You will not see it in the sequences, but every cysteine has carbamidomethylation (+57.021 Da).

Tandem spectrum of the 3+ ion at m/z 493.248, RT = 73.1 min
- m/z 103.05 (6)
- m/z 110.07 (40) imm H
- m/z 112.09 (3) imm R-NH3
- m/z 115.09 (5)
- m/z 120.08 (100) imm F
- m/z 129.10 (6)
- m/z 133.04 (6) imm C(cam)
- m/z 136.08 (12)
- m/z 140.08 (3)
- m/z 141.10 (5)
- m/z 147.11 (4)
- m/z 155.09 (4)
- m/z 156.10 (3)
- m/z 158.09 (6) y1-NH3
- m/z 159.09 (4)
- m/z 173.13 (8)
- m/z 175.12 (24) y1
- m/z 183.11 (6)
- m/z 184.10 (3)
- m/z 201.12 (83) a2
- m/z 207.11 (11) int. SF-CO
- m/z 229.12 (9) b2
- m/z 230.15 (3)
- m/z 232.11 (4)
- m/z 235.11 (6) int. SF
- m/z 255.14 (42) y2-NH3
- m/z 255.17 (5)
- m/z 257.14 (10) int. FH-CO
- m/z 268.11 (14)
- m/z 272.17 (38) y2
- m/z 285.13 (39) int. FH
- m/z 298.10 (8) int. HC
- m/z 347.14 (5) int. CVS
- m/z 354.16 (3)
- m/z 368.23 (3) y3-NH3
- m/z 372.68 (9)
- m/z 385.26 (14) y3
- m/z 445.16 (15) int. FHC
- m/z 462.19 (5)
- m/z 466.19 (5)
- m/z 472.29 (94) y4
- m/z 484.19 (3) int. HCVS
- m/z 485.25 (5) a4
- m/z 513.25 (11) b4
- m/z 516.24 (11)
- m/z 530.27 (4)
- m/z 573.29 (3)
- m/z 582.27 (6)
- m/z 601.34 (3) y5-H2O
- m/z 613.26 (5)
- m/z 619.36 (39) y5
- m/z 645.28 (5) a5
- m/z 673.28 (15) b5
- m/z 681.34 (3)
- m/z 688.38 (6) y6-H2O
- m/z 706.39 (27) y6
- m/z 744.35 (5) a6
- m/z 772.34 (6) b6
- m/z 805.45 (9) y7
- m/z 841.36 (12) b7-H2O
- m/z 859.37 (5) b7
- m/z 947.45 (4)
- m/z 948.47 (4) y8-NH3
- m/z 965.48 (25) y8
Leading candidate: DLFHCVSFSLPR
Assignment confidence: 0.99
Mods: only the fixed ones; Chemical formula: C67H100N18O18S; Explained intensity: 83%; Cleavages seen: 9 of 11

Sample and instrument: The sample comes from Ovis aries. Conditions of this sample: strain: hair sheep. Peptides were generated by digestion with trypsin. Spectra from Q Exactive Plus.